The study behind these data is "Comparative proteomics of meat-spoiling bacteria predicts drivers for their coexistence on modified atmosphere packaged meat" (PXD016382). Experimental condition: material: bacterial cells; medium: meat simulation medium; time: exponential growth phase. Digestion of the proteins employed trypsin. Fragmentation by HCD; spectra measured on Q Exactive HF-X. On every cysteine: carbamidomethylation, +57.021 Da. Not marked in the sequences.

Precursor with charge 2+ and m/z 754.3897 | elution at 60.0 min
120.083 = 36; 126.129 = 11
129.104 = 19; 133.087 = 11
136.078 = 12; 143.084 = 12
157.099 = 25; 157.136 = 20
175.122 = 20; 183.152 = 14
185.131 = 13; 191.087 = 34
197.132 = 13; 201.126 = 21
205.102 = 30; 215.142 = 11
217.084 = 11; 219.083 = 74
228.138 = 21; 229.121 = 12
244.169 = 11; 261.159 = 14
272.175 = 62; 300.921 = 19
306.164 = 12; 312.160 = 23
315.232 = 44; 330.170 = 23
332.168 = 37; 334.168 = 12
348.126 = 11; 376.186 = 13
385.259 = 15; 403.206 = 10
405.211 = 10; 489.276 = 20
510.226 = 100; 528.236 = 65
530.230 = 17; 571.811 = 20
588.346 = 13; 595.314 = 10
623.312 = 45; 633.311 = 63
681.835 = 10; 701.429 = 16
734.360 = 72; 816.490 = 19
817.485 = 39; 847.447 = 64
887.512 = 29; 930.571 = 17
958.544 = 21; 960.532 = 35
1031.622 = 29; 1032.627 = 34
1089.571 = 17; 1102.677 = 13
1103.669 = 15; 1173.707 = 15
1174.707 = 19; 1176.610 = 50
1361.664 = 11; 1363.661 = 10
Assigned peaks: 175.122 y1; 306.164 y2; 633.311 y5; 734.360 y6; 847.447 y7; 960.532 y8; 1089.571 y9; 1176.610 y10; 219.083 b2; 332.168 b3; 530.230 b5-H2O; 191.087 a2; 312.160 ISE-H2O internal; 330.170 ISE internal
Best candidate: SMISELLTPTEMR
Certainty: 0.99
Theoretical neutral mass: 1506.7422 Da | Precursor mass error: +15.0 ppm | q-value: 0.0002 | Protein match: Cellobiose phosphorylase (MX635_02795, A0AAW8R793) | Location: 860-872 | Taxon: Carnobacterium divergens | Precursor neutral mass: 1506.765 Da | Residues whose order the peaks leave open: S1-M2, P9-E11